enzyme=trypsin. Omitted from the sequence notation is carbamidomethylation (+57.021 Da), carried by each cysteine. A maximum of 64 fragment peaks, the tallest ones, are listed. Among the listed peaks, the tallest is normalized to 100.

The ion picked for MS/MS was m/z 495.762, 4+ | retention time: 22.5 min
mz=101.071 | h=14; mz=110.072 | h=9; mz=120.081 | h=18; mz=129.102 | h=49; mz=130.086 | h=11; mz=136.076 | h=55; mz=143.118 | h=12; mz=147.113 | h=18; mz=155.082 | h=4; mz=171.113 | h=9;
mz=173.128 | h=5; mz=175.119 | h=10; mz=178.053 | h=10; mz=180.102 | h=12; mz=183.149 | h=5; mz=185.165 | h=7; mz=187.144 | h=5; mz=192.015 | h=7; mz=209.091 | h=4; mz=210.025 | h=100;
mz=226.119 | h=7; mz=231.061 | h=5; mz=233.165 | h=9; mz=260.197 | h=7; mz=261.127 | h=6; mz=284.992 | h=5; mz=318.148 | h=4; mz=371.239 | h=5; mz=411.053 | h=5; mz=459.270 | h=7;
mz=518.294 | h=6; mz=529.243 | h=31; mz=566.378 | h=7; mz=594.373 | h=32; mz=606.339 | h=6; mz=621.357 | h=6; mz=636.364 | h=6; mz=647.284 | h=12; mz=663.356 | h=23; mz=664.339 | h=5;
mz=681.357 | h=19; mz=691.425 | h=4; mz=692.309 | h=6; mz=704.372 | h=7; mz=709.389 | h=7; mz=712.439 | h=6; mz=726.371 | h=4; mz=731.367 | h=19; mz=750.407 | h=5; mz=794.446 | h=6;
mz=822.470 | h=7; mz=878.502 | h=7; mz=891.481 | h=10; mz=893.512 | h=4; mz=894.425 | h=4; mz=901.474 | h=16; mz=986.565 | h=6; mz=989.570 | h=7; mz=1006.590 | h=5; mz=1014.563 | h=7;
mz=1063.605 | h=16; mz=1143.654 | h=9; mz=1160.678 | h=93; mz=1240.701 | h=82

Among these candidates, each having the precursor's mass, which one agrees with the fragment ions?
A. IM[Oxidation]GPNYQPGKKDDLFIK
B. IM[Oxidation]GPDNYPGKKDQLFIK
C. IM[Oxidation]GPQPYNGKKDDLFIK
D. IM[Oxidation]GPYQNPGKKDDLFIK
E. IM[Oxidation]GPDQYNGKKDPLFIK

A fits best. Matched b and y ions stand at 11 for A, 4 for B, 8 for C, 9 for D and 4 for E.

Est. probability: 99%
Annotated peaks: 1160.678 -> y10; 136.076 -> imm Y; 129.102 -> y1-H2O; 529.243 -> b5; 120.081 -> imm F; 147.113 -> y1; 1063.605 -> y9; 101.071 -> imm Q; 130.086 -> y1-NH3; 1143.654 -> y10-NH3; 878.502 -> y7; 260.197 -> y2; 989.570 -> y8-NH3; 692.309 -> b6; 261.127 -> b2; 1006.590 -> y8; 750.407 -> y6; 318.148 -> b3